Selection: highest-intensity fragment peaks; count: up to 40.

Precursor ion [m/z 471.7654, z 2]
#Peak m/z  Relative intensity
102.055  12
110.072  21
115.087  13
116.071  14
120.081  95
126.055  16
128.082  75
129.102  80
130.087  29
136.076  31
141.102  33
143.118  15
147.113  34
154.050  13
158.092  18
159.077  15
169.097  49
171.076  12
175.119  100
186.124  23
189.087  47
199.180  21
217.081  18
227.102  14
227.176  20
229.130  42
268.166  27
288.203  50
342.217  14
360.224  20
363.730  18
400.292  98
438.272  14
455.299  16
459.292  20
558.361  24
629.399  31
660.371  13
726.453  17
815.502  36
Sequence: SEPAVVAAAK
Conf.: very high, 99%
Next best: n/a
Molecular formula: C41H71N11O14; Monoisotopic mass: 941.5182 Da; Mass error: -2.1 ppm; Explained intensity: 31%; Bond coverage: 6 of 9; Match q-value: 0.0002; From protein: MICOS complex subunit mic60 (mic60, Q7SFD8); Residues: 239-248; Measured neutral mass: 941.516 Da; Residues whose order the peaks leave open: S1-E2
Fragment ions:
129.10 y_1-H2O
189.09 a_2
147.11 y_1
629.40 y_7
130.09 y_1-NH3
268.17 int(PAV)
558.36 y_6
459.29 y_5
360.22 y_4
363.73 y_8++
217.08 b_2
726.45 y_8
438.27 int(PAVVA)
102.06 imm E

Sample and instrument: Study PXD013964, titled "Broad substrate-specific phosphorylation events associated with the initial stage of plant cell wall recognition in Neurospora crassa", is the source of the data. Sample species: Neurospora crassa. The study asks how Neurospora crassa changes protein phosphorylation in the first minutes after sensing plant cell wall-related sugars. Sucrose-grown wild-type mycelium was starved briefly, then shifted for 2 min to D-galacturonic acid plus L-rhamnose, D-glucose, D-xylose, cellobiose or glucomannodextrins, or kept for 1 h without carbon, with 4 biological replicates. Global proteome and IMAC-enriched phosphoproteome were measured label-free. The proteins were cleaved with trypsin. Spectra from Q Exactive.